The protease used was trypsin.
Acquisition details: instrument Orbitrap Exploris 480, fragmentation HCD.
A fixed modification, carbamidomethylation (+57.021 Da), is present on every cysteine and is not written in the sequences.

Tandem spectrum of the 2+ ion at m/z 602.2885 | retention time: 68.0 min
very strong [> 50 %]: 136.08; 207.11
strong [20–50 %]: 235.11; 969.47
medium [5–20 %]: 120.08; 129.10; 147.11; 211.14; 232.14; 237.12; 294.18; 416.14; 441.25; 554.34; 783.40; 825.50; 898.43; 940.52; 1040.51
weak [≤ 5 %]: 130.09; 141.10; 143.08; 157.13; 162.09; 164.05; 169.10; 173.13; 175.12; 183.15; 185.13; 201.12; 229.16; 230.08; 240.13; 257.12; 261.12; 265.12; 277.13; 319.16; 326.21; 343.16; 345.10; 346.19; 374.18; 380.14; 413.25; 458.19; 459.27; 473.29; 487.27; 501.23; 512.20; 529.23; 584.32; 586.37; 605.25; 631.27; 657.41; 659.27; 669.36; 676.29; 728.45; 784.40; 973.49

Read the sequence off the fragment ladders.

The neutral mass is 1202.562 Da for the 2+ precursor at m/z 602.2885.

In the y series, reading runs from the C-terminus and begins at water plus a proton (19.018):
y1 147.11: +128.09 = K
y2 294.18: +147.07 = F
y3 441.25: +147.07 = F
y4 554.34: +113.09 = L/I
y5 669.36: +115.02 = D
y6 783.40: +114.04 = N
y7 898.43: +115.03 = D
y8 969.47: +71.04 = A
y9 1040.51: +71.04 = A
From: last y ion; to: whole peptide (MH+); difference: 163.06 = Y

The matching sequence is YAADNDLFFK, which has a calculated mass of 1202.561 Da. The steps do not tell L from I, so the letters chosen there are not shown by the ladders.

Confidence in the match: 99%
Peaks accounted for:
136.08 → Imm-Y
207.11 → a2
235.11 → b2
969.47 → y8
441.25 → y3
1040.51 → y9
294.18 → y2
147.11 → y1
898.43 → y7
120.08 → Imm-F
129.10 → y1-18
416.14 → internal ADND
783.40 → y6
554.34 → y4
345.10 → internal DND
343.16 → internal NDL
130.09 → y1-17
669.36 → y5
143.08 → internal AA
458.19 → internal DNDL
230.08 → internal DN